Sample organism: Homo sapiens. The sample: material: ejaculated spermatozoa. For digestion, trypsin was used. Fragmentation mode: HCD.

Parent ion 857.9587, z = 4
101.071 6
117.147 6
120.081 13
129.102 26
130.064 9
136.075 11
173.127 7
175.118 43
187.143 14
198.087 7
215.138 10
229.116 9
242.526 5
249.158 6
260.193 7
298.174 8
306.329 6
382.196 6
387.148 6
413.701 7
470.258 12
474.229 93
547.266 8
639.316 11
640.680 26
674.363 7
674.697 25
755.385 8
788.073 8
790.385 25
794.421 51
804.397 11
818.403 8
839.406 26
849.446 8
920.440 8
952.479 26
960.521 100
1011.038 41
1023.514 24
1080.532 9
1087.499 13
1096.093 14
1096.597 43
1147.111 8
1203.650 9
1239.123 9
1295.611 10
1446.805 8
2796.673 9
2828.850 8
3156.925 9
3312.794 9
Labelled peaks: {"y1 +R": 175.118, "y4 +PSD": 474.229, "y7 +TKD": 818.403, "y16++": 960.521, "y16+++": 640.680, "y17++ +T": 1011.038, "y17+++": 674.363, "y19++ +GI": 1096.093, "y22++ +GGT": 1203.650, "b2 +TL": 215.138, "b8": 839.406, "b9 +I": 952.479, "b10 +A": 1023.514, "b11 +G": 1080.532, "b14 +GTG": 1295.611, "b16++ +IT": 755.385, "b14-H2O++": 639.316, "a2": 187.143, "imm(Q)": 101.071}
Best match: TLADHLGMIAGGTGITPMLQLIRHITKDPSDR (fairly high, 90%)
Calculated monoisotopic mass: 3427.8068 Da; Share of listed intensity explained: 54%; From protein: NADH-cytochrome b5 reductase 2 (CYB5R2, Q6BCY4); Location: 145-176; Measured neutral mass: 3427.806 Da; Order not shown by the fragments: T1-L2, A3-M8, G12-T13, P17-I25, T26-D28, P29-D31